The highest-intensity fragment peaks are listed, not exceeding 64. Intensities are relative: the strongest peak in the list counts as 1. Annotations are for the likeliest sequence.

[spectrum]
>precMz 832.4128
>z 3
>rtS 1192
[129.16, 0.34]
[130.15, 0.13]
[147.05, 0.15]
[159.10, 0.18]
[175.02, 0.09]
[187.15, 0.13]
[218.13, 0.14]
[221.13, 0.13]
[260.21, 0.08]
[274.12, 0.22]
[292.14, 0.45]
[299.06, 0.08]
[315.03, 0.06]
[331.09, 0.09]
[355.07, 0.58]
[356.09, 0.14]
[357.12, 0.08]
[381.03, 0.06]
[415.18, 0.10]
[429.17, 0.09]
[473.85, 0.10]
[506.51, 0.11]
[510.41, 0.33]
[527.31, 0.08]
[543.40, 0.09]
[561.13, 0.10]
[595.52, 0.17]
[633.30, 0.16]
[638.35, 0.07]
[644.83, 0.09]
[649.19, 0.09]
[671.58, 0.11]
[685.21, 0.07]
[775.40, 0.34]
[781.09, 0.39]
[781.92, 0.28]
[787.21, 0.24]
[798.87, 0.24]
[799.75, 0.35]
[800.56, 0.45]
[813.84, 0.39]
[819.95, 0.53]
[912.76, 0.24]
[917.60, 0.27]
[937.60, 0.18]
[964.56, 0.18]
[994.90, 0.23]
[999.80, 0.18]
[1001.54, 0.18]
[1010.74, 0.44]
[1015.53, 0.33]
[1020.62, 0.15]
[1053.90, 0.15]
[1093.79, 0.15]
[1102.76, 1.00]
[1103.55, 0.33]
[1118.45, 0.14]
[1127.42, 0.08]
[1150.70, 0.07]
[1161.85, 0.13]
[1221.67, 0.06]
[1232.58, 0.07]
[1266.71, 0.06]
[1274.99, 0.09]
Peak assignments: y(1) +K = 147.05; y(2) +L = 260.21; y(3) +A = 331.09; y(5) +PV = 527.31; y(9) = 917.60; y(12)++ +SGK = 595.52; y(20)++ = 1010.74; y(21)++ +S = 1053.90; y(24)+++ +PHP = 813.84; b(3) +GPH = 292.14; b(23)++ = 1118.45; y(1)-H2O = 129.16; y(5)-NH3 = 510.41; y(20)-H2O++ = 1001.54; y(22)-H2O++ = 1093.79; b(3)-H2O = 274.12; b(16)-H2O++ or y(23)+++ = 781.09; y(11) or y(22)++ = 1102.76
Peptide: GPHPSSTVGLEEDSGKESSSPVALK
P(correct): 0.99
Elemental formula: C105H171N29O41
Matched intensity: 39%
Species: Mus musculus
Observed mass: 2494.217 Da
Residues the ladder does not order: P2-H3, S6-D13, S14-K16, E17-S20, P21-V22

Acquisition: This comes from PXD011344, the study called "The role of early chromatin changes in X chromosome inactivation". Species: Mus musculus. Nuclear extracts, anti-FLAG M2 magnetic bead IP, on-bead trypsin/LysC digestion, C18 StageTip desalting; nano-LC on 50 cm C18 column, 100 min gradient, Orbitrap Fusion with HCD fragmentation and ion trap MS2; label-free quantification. Sample details: strain: TX1072 female embryonic stem cell line or derived clone; material: embryonic stem cell nuclear extract; extract: anti-FLAG immunoprecipitation, on-bead digest. The peptides come from proteins digested with trypsin. For these measurements the instrument was Orbitrap Fusion and fragmentation was done by HCD. Fragment tolerance: 0.5 m/z.